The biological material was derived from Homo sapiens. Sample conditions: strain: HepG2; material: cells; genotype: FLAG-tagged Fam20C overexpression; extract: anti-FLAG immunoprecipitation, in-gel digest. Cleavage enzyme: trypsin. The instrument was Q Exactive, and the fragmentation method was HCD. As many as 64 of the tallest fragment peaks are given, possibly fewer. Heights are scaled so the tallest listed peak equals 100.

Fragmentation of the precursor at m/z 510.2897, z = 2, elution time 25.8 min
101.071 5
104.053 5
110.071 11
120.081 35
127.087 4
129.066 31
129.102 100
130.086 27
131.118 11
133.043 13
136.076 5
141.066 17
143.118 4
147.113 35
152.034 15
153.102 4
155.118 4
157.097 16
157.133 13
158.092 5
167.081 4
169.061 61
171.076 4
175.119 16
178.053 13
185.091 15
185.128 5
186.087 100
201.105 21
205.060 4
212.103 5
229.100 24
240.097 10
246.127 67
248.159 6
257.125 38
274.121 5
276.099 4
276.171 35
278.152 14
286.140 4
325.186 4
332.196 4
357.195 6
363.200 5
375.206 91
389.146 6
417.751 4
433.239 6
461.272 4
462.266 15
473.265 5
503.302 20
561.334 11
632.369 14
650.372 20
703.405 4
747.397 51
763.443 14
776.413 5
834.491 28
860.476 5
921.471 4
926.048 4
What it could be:
- GQALFKPMK (99%)
Monoisotopic mass: 1018.5634 Da
Mass error: +1.4 ppm
Intensity explained: 64%
Bonds covered: 7 of 8
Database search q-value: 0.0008
Protein match: Extracellular serine/threonine protein kinase FAM20C (FAM20C, Q8IXL6)
Protein's organism: Homo sapiens
Precursor neutral mass: 1018.565 Da
Cleavage: one end was not made by the enzyme
Peak annotations:
- y1-H2O, 129.102
- b2, 186.087
- y3, 375.206
- b2-NH3, 169.061
- b3, 257.125
- F immonium, 120.081
- y1, 147.113
- FK internal, 276.171
- y7, 834.491
- y1-NH3, 130.086
- PM internal, 229.100
- PM-CO internal, 201.105
- y5, 650.372
- y4, 503.302
- y6, 763.443
- y2, 278.152
- AL-CO internal, 157.133
- b3-NH3, 240.097
- y3-H2O, 357.195
- b7-NH3^2, 363.200
- AL internal, 185.128
- y8-NH3^2, 473.265
- a2, 158.092
- M immonium, 104.053
- Q immonium, 101.071
- ALF internal, 332.196
- y7^2, 417.751